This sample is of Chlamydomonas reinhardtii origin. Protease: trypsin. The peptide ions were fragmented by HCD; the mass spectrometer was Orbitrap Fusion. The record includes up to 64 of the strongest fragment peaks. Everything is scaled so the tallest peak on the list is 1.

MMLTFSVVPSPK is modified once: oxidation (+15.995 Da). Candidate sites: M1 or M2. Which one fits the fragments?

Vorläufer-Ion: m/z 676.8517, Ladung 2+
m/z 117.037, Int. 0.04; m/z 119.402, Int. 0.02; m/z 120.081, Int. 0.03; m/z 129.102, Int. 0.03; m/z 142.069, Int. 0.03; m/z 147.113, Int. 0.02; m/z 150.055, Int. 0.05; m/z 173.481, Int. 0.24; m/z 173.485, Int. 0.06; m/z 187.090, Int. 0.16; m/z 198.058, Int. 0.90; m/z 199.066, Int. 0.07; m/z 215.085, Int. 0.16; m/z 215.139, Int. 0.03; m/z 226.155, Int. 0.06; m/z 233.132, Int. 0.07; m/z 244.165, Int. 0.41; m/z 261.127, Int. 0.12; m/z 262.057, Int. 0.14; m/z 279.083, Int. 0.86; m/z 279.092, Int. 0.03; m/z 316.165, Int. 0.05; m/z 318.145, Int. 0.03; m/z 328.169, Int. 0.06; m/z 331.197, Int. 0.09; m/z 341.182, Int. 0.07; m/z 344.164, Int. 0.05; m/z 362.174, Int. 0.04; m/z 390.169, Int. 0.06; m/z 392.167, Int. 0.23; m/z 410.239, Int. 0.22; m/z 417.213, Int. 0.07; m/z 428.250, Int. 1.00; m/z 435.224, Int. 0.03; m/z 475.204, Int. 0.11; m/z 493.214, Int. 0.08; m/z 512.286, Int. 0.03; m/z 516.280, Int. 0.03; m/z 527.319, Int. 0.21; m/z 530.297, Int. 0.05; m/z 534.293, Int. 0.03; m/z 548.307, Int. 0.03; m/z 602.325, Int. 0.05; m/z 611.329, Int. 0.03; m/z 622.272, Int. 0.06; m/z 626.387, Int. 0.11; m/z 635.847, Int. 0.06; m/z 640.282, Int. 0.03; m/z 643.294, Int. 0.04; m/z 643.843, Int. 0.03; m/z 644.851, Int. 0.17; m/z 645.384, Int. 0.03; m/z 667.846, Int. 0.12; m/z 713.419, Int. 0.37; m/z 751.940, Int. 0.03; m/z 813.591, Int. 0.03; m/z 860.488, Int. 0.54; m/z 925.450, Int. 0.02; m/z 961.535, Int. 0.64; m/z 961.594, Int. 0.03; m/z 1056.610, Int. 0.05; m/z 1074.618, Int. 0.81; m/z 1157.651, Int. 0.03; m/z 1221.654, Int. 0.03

The answer is M2, corresponding to MM[+15.9949]LTFSVVPSPK. It is M2, and not M1, that fits y11++ at 611.329 and y11+ at 1221.654.

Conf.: 99%
Assignments:
| m/z | ion |
|---|---|
| 428.25 | y4+ |
| 279.08 | b2+ |
| 1074.62 | y10+ |
| 961.54 | y9+ |
| 860.49 | y8+ |
| 244.17 | y2+ |
| 713.42 | y7+ |
| 392.17 | b3+ |
| 410.24 | y4-H2O+ |
| 527.32 | y5+ |
| 644.85 | precursor-CH4SO++ |
| 215.09 | b2-CH4SO+ |
| 667.85 | precursor-H2O++ |
| 261.13 | M[+15.9949]L internal |
| 626.39 | y6+ |
| 475.20 | b4-H2O+ |
| 331.20 | y3+ |
| 493.21 | b4+ |
| 233.13 | M[+15.9949]L-CO internal |
| 622.27 | b5-H2O+ |
| 328.17 | b3-CH4SO+ |
| 226.16 | y2-H2O+ |
| 602.33 | y11-H2O++ |
| 344.16 | M[+15.9949]LT-H2O internal |
| 1056.61 | y10-H2O+ |
| 362.17 | M[+15.9949]LT internal |
| 1157.65 | y11-CH4SO+ |
| 640.28 | b5+ |
| 215.14 | LT internal |
| 1221.65 | y11+ |
| 435.22 | TFSV internal |
| 129.10 | y1-H2O+ |
| 120.08 | imm(F) |
| 611.33 | y11++ |
| 147.11 | y1+ |
| 925.45 | b8+ |